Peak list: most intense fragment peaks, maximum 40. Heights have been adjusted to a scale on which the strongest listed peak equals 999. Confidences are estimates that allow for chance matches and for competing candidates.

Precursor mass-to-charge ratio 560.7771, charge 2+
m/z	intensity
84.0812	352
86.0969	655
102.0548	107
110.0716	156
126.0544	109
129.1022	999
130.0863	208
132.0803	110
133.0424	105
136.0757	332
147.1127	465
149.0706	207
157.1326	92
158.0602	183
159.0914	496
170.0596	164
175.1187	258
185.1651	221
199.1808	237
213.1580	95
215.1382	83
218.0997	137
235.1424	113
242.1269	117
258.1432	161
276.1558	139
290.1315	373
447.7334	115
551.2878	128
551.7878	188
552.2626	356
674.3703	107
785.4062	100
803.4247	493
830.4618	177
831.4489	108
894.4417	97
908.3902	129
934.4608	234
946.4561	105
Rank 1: WMEEVNGKK
Estimated confidence: firm
Formula: C49H77N13O15S | Calculated mass: 1119.5383 Da | Backbone bonds with an ion: 4 of 8 | Measured neutral mass: 1119.540 Da
Peak annotations: 147.1127 = y1, 674.3703 = y6, 803.4247 = y7, 934.4608 = y8, 129.1022 = y1-18, 130.0863 = y1-17, 785.4062 = y7-18, 290.1315 = a2, 552.2626 = precursor-17^2, 84.0812 = Imm-K-17, 102.0548 = Imm-E, 159.0914 = Imm-W

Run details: The peptides come from proteins digested with trypsin.